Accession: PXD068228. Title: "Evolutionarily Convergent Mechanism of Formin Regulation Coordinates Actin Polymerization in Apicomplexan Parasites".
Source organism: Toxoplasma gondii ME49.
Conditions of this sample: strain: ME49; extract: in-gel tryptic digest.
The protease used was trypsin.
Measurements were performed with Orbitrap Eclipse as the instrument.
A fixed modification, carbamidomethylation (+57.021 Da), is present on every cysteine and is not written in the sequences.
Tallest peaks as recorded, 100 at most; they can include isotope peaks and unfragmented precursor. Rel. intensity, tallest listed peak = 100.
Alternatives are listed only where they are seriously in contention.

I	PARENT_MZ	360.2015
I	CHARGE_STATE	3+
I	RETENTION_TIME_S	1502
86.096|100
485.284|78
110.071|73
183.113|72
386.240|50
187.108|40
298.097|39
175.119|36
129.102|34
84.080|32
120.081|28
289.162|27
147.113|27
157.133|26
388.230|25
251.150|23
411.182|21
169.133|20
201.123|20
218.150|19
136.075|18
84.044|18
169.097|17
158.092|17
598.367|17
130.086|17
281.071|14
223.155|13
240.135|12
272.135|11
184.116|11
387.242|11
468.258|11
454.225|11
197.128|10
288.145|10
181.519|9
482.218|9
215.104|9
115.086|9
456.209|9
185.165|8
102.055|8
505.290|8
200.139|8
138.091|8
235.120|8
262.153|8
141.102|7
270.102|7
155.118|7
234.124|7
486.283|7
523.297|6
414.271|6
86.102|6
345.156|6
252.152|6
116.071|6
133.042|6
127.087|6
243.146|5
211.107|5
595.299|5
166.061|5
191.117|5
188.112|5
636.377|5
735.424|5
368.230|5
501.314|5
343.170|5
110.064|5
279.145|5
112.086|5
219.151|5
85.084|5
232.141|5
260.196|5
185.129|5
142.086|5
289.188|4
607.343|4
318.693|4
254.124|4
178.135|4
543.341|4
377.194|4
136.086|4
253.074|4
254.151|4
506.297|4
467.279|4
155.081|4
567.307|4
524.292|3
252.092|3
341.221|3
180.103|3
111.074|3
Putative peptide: EVDVLHPAAK [99%]
Elemental formula: C48H79N13O15; Precursor mass error: +0.8 ppm; Protein match: T-complex protein 1 subunit gamma (TGME49_205440, S8GDS3); Protein positions: 70-79; Species: Toxoplasma gondii
Fragment assignments: immonium L/I 86.096 | immonium H 110.071 | y4 386.240 | y1-H2O 129.102 | immonium K-NH3 84.080 | y1 147.113 | a2 201.123 | y2 218.150 | immonium E-H2O 84.044 | y1-NH3 130.086 | PAA internal 240.135 | y4 iso1 387.242 | a1 102.055 | y2-H2O 200.139 | y5++ 262.153 | y5 523.297 | b2-H2O 211.107 | y6 636.377 | y7++ 368.230 | y2 iso1 219.151 | immonium K-NH3 iso1 85.084 | y3 289.188 | y6++ 318.693 | HPAA internal 377.194 | immonium H iso1 111.074